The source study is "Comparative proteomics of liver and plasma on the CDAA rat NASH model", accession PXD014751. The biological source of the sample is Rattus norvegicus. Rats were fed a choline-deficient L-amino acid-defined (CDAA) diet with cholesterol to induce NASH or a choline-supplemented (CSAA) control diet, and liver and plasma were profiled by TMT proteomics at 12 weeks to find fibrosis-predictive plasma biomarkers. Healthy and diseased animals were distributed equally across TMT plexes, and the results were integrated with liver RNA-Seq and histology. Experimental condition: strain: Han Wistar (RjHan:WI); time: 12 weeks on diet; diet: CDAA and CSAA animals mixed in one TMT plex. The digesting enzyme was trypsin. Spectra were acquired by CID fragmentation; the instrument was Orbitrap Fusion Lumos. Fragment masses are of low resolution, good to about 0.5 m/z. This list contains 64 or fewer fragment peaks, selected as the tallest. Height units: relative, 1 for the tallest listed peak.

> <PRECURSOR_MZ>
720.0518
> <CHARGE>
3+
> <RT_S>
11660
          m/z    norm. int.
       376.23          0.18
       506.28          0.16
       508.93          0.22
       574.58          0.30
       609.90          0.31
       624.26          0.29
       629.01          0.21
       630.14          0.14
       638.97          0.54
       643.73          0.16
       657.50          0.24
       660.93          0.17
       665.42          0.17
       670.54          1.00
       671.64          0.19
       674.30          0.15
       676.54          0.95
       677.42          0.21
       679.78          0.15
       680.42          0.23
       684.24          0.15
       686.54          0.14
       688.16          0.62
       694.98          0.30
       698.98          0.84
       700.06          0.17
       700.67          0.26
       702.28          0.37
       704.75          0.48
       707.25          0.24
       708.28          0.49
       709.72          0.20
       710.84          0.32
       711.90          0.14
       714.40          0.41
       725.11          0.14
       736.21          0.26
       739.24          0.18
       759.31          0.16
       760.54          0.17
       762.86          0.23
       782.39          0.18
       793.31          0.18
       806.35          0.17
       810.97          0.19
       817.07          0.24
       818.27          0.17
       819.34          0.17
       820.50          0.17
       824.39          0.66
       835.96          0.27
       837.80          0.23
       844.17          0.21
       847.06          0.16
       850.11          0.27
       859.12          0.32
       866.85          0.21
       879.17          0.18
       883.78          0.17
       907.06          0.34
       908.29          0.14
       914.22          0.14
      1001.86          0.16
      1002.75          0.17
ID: (+229.16)-FESAFLSHVVSQHQSLL
Conf.: 55%
Precursor neutral mass: 2157.134 Da
Fragment ions: b14(3+) 609.90, b9(2+) 624.26, b15(3+) 638.97, y12(2+) or b10(2+) 674.30, b16(3+) 676.54, parent-18(3+) 714.40, b13(2+) 850.11, b14(2+) 914.22